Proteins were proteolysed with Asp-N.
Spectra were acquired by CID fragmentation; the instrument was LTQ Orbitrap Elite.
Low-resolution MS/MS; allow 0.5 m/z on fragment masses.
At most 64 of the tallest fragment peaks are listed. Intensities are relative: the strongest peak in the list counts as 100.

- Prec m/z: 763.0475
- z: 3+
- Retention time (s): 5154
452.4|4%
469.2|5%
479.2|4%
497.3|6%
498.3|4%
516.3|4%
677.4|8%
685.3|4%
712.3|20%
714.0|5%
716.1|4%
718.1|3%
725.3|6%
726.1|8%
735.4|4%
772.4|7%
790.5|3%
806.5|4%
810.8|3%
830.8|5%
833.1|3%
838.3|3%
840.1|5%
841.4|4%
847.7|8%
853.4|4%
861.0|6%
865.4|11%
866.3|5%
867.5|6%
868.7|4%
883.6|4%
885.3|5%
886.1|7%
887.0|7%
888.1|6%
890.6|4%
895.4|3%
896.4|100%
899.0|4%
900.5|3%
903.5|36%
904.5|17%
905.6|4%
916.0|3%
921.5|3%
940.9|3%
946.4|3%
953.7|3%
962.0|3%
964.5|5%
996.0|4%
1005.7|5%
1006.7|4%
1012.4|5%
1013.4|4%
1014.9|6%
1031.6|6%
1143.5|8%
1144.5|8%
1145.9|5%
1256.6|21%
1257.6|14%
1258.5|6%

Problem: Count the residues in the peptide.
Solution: A total of 21 residues.

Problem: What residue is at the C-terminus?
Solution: Leucine or isoleucine, L/I.

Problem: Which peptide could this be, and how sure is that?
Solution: [Acetyl]-TDTHPGVDFMIKPEATSASKI
Confidence: 0.99

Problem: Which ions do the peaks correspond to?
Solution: {"479.2": "b4-H2O", "497.3": "b4", "516.3": "y10++", "677.4": "y7", "712.3": "y13++", "806.5": "y8", "865.4": "b8", "866.3": "b8 iso1", "896.4": "y17++", "903.5": "y9", "904.5": "y9 iso1", "964.5": "y18++", "1012.4": "b9", "1013.4": "b9 iso1", "1031.6": "y10", "1143.5": "b10", "1144.5": "y11", "1256.6": "b11", "1257.6": "b11 iso1"}